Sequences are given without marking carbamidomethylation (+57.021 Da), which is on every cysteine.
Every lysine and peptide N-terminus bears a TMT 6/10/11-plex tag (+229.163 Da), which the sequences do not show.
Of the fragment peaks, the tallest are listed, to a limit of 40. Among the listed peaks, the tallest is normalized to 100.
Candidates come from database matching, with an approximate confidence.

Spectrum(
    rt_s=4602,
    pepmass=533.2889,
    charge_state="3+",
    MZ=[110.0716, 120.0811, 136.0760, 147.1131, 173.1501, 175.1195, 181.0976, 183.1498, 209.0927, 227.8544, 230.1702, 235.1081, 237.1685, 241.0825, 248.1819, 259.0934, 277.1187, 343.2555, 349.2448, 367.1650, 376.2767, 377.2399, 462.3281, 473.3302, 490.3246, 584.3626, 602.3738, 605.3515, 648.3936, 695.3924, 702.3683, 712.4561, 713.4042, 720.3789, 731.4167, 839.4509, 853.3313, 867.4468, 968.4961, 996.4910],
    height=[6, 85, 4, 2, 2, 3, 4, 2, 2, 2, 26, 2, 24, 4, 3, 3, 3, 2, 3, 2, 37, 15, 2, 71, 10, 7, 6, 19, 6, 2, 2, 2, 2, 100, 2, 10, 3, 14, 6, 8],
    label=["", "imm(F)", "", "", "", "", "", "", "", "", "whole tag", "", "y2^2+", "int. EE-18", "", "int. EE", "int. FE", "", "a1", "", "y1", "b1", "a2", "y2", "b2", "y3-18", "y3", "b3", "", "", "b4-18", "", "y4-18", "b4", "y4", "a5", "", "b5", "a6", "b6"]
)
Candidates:
  FLDDFEEPK (99%)
PTMs: only the fixed ones
Formula: C69[13C]8H114N12[15N]2O22
Theoretical neutral mass: 1596.8441 Da
Share of listed intensity explained: 90%
Backbone bonds with an ion: 8 of 8
Organism: Drosophila melanogaster
Neutral mass: 1596.845 Da
Residues whose order the peaks leave open: none

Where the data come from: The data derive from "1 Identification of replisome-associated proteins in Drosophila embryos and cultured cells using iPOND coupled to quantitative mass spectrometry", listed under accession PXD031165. Sample from Drosophila melanogaster. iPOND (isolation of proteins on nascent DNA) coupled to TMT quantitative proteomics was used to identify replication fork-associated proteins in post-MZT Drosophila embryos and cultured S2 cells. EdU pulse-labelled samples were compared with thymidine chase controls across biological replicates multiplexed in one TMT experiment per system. Sample conditions: extract: iPOND streptavidin pull-down of EdU-labelled nascent chromatin; multiplexed conditions: EdU pulse and thymidine chase replicates. Enzymatic digestion was performed using trypsin. Peptides were fragmented with HCD.